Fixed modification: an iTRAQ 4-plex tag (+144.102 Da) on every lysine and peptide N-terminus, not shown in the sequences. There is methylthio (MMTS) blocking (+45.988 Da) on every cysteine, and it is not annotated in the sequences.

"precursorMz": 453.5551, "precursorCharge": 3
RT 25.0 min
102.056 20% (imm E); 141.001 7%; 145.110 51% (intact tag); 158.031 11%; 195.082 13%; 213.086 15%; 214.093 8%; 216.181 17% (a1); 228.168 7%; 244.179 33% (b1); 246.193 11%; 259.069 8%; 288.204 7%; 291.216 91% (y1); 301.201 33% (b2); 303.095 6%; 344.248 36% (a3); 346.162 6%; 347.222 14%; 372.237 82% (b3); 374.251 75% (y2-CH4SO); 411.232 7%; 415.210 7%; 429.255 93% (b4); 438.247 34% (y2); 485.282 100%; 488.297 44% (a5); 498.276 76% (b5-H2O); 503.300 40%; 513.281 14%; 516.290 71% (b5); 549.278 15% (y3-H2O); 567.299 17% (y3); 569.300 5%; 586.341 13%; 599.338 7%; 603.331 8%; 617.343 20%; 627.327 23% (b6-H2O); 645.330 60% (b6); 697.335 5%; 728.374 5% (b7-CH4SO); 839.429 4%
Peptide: VGAGSEM(+15.99)EM(+15.99)K (confidence 99%)
Mods: oxidation on M7 and oxidation on M9
Chemical formula: C49[13C]6H95N13[15N]2O20S2
Precursor mass error: -1.9 ppm
Explained intensity: 72%
Bonds covered: 9 of 9
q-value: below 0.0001
Order not shown by the fragments: none

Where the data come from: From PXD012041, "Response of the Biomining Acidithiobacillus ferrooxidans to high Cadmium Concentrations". Sample organism: Acidithiobacillus ferrooxidans ATCC 53993. Recorded for this sample: strain: ATCC 53993; material: cells; itraq mix: control (114), adapted to 100 mM CdSO4 (115), 60 min shock in 75 mM CdSO4 (116). The protein sample was treated with trypsin for digestion. The instrument was TripleTOF 5600.